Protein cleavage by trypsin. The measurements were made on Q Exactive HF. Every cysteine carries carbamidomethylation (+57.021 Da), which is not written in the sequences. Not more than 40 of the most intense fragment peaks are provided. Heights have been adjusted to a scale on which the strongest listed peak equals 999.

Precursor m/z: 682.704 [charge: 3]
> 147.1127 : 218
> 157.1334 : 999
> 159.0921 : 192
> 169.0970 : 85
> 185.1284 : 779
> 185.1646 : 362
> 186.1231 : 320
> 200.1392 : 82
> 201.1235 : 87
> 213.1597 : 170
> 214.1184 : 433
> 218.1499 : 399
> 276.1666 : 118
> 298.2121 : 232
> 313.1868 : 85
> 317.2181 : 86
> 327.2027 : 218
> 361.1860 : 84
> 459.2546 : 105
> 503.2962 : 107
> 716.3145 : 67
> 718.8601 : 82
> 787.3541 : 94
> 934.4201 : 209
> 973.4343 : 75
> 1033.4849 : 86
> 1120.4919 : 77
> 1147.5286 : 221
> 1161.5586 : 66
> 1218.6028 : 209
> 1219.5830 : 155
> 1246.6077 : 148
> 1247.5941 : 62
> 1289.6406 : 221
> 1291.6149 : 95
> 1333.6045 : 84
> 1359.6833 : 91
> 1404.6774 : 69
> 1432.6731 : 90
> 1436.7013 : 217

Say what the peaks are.
a2 157.1334, b2 185.1284, internal-VN 214.1184, y2 218.1499, internal-LV-CO 185.1646, internal-VN-CO 186.1231, b3 298.2121, y11 1289.6406, y1 147.1127, internal-LVN 327.2027, y12 1436.7013, y10 1218.6028, immonium W 159.0921, internal-LV 213.1597, y4 503.2962, y2-NH3 201.1235, y3 317.2181, internal-VNV 313.1868, internal-NVF 361.1860, y2-H2O 200.1392, y12^2 718.8601

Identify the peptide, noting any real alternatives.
{"AILVNVFAGINRCDWVAK": "99%"}

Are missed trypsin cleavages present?
No cut occurred after R12, so the count is 1.

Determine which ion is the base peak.
Assignment for m/z 157.1334: a2, i.e. the first 2 residues (AI), charge 1+, minus CO.

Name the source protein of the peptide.
Succinate--CoA ligase [ADP-forming] subunit beta (sucC, N0BB48, Hyphomicrobium denitrificans), residues 312 to 329.